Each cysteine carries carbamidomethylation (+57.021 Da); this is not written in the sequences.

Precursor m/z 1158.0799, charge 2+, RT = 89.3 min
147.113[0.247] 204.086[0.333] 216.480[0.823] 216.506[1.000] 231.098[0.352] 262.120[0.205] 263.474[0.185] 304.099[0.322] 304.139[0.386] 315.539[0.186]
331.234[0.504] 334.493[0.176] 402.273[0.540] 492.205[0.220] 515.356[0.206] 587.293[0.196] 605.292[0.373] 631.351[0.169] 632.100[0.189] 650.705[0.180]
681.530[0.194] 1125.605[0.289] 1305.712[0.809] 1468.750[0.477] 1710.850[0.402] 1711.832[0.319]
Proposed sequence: TEFNLNQYYQQEELLAAIK
Confidence in the match: confident, 99%
PTMs: none; Chemical formula: C105H159N25O34; Calculated monoisotopic mass: 2314.1481 Da; Explained intensity: 52%; Cleavages seen: 9 of 18; Residues the ladder does not order: T1-E2, F3-N4, N6-Q7, Y9-L14, A17-I18
Matched peaks:
| m/z | ion |
|---|---|
| 147.113 | y1 |
| 231.098 | b2 |
| 262.120 | int(FN) |
| 331.234 | y3 |
| 402.273 | y4 |
| 492.205 | b4 |
| 515.356 | y5 |
| 587.293 | b5-H2O |
| 605.292 | b5 |
| 1125.605 | y10-NH3 |
| 1305.712 | y11 |
| 1468.750 | y12 |
| 1710.850 | y14 |

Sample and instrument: The sample is from Bos taurus. Experimental condition: material: anterior pituitary; time: 21 weeks of age. Digestion protease: trypsin. MS2 spectra: HCD, acquired on Q Exactive HF.